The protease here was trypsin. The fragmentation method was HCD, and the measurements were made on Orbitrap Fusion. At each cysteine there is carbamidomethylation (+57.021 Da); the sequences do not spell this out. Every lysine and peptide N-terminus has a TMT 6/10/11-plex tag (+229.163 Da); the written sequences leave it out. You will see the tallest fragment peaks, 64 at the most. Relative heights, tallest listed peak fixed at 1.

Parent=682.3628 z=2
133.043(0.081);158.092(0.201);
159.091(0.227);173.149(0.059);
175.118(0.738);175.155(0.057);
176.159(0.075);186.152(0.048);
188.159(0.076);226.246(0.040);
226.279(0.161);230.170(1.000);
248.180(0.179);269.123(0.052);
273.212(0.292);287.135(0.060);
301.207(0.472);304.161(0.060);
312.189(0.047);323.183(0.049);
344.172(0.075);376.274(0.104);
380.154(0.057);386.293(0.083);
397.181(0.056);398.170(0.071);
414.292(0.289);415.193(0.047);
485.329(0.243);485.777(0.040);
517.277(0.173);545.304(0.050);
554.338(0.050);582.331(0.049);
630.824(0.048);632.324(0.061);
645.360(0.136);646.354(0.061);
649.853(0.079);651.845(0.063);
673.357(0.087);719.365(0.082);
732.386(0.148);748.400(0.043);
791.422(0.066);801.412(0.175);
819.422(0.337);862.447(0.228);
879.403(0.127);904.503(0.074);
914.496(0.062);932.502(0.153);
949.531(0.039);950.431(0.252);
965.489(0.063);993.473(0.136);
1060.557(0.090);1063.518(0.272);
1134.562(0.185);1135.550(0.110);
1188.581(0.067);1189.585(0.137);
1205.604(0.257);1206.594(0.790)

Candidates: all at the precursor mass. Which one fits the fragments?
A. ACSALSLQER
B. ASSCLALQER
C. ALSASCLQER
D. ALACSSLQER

Selected: D, ALACSSLQER.

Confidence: high
Annotated peaks: 133.04 [imm(C(cam))]; 158.09 [y1-NH3]; 175.12 [y1]; 230.17 [intact tag]; 273.21 [a1]; 287.14 [y2-NH3]; 301.21 [b1]; 304.16 [y2]; 386.29 [a2]; 414.29 [b2]; 415.19 [y3-NH3]; 485.33 [b3]; 545.30 [y4]; 632.32 [y5]; 645.36 [b4]; 673.36 [parent-H2O^2+]; 719.37 [y6]; 732.39 [b5]; 791.42 [a6]; 801.41 [b6-H2O]; 819.42 [b6]; 879.40 [y7]; 914.50 [b7-H2O]; 932.50 [b7]; 950.43 [y8]; 1060.56 [b8]; 1063.52 [y9]